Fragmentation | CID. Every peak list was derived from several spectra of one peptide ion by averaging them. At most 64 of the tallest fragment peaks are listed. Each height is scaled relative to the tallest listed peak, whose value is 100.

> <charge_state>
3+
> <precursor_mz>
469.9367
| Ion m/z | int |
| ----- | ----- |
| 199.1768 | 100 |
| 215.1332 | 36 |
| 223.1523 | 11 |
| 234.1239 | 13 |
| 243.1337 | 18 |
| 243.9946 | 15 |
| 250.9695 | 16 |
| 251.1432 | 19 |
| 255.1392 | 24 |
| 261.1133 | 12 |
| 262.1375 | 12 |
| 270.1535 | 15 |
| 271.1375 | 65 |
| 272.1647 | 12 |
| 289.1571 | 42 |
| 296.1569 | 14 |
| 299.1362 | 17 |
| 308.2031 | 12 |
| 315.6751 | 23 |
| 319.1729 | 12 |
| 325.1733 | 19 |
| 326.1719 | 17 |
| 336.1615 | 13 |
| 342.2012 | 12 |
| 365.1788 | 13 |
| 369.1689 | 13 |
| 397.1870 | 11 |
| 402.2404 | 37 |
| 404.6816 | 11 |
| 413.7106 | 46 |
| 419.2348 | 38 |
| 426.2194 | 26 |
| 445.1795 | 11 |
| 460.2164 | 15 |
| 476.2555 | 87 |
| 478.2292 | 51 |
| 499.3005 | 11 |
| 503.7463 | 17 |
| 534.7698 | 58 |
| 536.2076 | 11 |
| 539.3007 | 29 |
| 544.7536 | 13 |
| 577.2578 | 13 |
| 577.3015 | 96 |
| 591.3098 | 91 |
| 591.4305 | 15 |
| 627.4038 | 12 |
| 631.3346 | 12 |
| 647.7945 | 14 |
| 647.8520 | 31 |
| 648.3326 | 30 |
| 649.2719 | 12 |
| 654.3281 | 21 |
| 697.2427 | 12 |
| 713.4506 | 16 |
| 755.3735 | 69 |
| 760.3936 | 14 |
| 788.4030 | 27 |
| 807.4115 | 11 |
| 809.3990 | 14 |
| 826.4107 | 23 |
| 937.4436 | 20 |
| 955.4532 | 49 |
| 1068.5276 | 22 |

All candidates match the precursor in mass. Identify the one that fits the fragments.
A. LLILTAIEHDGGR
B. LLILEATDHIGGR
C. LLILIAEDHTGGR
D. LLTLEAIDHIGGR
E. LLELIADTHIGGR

LLILEATDHIGGR, choice B.

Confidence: 99%
Identified fragments: 289.1571 = y3 +GGR | 402.2404 = y4 +I | 539.3007 = y5 +H | 270.1535 = y5(2+) | 654.3281 = y6 +D | 755.3735 = y7 +T | 826.4107 = y8 +A | 413.7106 = y8(2+) | 955.4532 = y9 +E | 478.2292 = y9(2+) | 1068.5276 = y10 +L | 534.7698 = y10(2+) | 591.3098 = y11(2+) +I | 647.8520 = y12(2+) +L | 937.4436 = y9-H2O | 199.1768 = a2 | 215.1332 = int LE-CO | 223.1523 = int HI-CO | 243.1337 = int LE | 251.1432 = int HI